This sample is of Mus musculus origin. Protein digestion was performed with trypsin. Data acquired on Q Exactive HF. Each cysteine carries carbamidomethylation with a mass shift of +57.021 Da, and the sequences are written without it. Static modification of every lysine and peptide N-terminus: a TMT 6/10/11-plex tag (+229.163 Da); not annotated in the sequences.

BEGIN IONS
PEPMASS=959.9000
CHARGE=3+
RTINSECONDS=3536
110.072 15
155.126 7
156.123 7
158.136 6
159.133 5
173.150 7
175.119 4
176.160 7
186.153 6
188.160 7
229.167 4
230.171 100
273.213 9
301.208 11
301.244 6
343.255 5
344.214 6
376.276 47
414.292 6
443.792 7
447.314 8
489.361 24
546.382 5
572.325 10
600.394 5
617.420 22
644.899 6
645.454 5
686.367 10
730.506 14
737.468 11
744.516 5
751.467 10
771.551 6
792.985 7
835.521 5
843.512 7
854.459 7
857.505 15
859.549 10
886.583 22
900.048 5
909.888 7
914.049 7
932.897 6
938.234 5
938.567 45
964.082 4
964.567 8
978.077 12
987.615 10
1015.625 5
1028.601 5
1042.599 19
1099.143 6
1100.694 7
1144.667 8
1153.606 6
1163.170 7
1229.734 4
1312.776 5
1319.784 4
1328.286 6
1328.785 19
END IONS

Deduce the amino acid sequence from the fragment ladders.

In neutral form, the 3+ precursor at m/z 959.9000 has a mass of 2876.678 Da.

From a start of water plus a proton (19.018), the y ions read from the C-terminal end:
y1 376.276: +357.258 = K(+229.16)
y2 489.361: +113.085 = L/I
y3 617.420: +128.059 = Q
y4 730.506: +113.086 = L/I
y5 859.549: +129.043 = E
y6 987.615: +128.066 = Q
y7 1100.694: +113.079 = L/I
y8 1229.734: +129.040 = E
From the last y ion up to MH+: 1647.95 = a stretch of undetermined residues

Starting from a proton (1.007), the b series reads from the N-terminus:
b1 301.208: +300.201 = A with the terminal +229.16
b2 414.292: +113.084 = L/I
b3 771.551: +357.259 = K(+229.16)
b4 886.583: +115.032 = D
b5 1015.625: +129.042 = E
b6 1144.667: +129.042 = E

Joining the ladders at b 1144.667 and y 1229.734: 504.29 = a gap that fits K(+229.16) + M(+15.99) (order open)

Result: ALKDEE{504.29}ELQELQLK, incomplete where a mass is shown. Any L could be I.

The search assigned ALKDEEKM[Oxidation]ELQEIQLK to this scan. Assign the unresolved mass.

504.29 = K[TMT6plex]M[Oxidation] (calculated 504.293)
The whole peptide comes to 2876.670 Da, against 2876.678 measured.

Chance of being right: 99%
Peaks accounted for:
* 230.17 = whole tag
* 273.21 = a1
* 301.21 = b1
* 376.28 = y1
* 414.29 = b2
* 443.79 = b4^2
* 489.36 = y2
* 600.39 = y3-NH3
* 617.42 = y3
* 730.51 = y4
* 751.47 = b7^2
* 771.55 = b3
* 859.55 = y5
* 886.58 = b4
* 938.57 = prec-CH4SO^3
* 987.62 = y6
* 1015.63 = b5
* 1100.69 = y7
* 1144.67 = b6
* 1229.73 = y8
* 1312.78 = y9-CH4SO
Likely interfering peptide: NIDNPAIADIYTEHAHQVVVAK, charge 3, m/z 959.53; its peaks: y2 447.31, y3 546.38, b3 572.33, y4 645.45, b4 686.37, y5 744.52, b6 854.46, b9 1153.61